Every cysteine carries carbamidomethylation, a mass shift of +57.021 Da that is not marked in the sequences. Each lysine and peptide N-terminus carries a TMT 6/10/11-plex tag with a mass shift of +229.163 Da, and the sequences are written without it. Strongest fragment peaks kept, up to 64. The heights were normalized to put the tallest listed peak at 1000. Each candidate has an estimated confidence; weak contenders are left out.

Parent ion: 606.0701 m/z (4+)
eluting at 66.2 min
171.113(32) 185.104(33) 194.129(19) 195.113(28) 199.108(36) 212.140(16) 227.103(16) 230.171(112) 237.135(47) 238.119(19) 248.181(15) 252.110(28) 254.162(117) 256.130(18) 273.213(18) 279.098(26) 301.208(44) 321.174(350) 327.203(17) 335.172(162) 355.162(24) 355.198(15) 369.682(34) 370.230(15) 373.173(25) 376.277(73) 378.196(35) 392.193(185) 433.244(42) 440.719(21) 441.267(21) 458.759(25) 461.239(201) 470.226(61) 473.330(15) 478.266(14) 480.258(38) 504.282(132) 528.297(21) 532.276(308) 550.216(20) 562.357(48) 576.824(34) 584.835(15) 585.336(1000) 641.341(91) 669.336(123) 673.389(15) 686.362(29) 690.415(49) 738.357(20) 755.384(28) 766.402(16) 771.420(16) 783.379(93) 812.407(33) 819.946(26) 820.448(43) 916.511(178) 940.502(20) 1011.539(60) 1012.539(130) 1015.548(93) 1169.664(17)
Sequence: ACAHNPTGVDPRPEQWK
Confidence: firm, 99%
Competing matches: -
Calculated mass: 2420.2425 Da
Mass error: +3.6 ppm
Explained intensity: 76%
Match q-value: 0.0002
Precursor neutral mass: 2420.251 Da
Residues the ladder does not order: T7-D10, P11-R12, P13-E14
Fragment assignments:
- 171.113: int(PT-CO)
- 199.108: int(PT)
- 227.103: int(PE)
- 230.171: intact tag
- 238.119: int(PTG-H2O)
- 252.110: int(HN)
- 254.162: int(PR)
- 256.130: int(PTG)
- 273.213: a1
- 301.208: b1
- 335.172: b4++
- 355.162: int(PEQ)
- 355.198: int(PTGV)
- 373.173: int(TGVD)
- 376.277: y1
- 392.193: b5++
- 433.244: a2
- 440.719: b6++
- 458.759: y5++
- 461.239: b2
- 470.226: int(PTGVD)
- 480.258: int(PRPE)
- 504.282: a3
- 528.297: y6-NH3++
- 532.276: b3
- 562.357: y2
- 576.824: y7-NH3++
- 585.336: y7++
- 641.341: a4
- 669.336: b4
- 673.389: y3-NH3
- 690.415: y3
- 755.384: a5
- 771.420: y11++
- 783.379: b5
- 819.946: y12++
- 820.448: y12++ isotope
- 916.511: y5
- 1169.664: y7

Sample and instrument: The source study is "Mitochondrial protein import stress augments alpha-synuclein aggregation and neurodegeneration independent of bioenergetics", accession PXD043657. Species: Mus musculus. The sample: material: spinal cord, Triton X-100 insoluble fraction; extract: 0.5% Triton X-100 insoluble fraction. The protease used was trypsin. The experiment used Orbitrap Fusion Lumos as its mass spectrometer.